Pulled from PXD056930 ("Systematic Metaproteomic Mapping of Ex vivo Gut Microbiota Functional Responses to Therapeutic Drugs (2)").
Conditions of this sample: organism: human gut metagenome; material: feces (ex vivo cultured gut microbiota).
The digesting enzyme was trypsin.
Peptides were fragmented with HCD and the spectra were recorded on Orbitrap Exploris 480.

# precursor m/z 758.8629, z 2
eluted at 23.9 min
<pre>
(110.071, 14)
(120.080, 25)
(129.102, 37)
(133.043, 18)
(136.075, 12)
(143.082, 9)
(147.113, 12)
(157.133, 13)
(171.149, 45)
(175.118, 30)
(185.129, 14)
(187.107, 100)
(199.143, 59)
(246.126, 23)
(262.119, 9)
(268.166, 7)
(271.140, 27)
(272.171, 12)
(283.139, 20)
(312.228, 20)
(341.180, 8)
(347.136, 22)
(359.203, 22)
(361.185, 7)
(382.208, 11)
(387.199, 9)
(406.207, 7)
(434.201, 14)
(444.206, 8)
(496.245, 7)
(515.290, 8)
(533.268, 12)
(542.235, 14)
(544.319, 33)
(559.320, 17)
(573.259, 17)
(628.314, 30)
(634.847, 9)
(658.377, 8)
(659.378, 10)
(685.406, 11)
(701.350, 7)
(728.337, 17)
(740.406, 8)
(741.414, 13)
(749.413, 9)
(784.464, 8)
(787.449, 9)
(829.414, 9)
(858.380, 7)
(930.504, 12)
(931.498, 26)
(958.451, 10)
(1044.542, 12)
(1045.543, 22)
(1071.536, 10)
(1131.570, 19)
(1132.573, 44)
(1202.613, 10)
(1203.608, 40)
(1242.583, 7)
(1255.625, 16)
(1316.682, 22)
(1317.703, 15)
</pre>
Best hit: AAQYVAANPGQVC(cam)PA
Confidence: almost certain
Modifications: carbamidomethylation on C13; Monoisotopic mass: 1515.7140 Da; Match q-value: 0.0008; Precursor neutral mass: 1515.711 Da; Residues the ladder does not order: A6-N8, P9-V12, P14-A15
Fragment annotation: 187.107 y2, 347.136 y3, 728.337 y7, 143.082 b2, 271.140 b3, 434.201 b4, 533.268 b5, 406.207 a4, 133.043 imm. C(cam), 136.075 imm. Y